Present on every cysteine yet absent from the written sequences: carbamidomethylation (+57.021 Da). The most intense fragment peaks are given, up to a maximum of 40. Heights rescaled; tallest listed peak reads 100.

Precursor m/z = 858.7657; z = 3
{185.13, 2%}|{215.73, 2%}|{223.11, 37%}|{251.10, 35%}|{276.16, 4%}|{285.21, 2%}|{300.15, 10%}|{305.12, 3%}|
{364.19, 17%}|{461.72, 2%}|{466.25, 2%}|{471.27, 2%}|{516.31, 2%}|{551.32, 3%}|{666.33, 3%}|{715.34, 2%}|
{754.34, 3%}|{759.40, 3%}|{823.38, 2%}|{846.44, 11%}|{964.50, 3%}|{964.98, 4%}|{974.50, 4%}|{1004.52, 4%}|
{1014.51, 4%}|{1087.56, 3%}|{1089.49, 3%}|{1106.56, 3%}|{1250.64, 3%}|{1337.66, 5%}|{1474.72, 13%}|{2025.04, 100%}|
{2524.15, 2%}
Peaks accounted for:
| m/z | ion |
|---|---|
| 2025.04 | y19 |
| 223.11 | a2 |
| 251.10 | b2 |
| 364.19 | b3 |
| 1474.72 | y13 |
| 846.44 | y8 |
| 300.15 | int(LAD) |
| 1337.66 | y12 |
| 974.50 | y9 |
| 1004.52 | y19-NH3^2 |
| 551.32 | int(PPGSVL) |
| 964.50 | y18^2 |
| 759.40 | y7 |
| 1250.64 | y11 |
| 1087.56 | y10 |
| 516.31 | y4 |
| 185.13 | int(LA) |
Peptide: SYLADPPGSVLHSYIQSGGELVER, near certain, 99%
Formula: C114H176N30O38
Cleavages seen: 12 of 23
Source protein: Cysteine synthase 1 (BJF96_g3152, A0A2J8C8U2)
Position in protein: 232-255
Organism: Verticillium dahliae
Order taken from the database: S1-Y2, A4-D5, P7-L11, G18-E20, L21-R24

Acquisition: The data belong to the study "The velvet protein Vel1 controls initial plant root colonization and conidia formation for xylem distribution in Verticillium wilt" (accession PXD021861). Sample: Verticillium dahliae JR2. Conditions of this sample: strain: JR2; material: mycelium; medium: potato dextrose medium; time: 72 h growth; extract: GFP-Trap affinity pull-down. Protease for the digest: trypsin. Mass spectrometer used: Q Exactive HF. Fragments with a clear isotope pattern were recalculated as singly charged ions.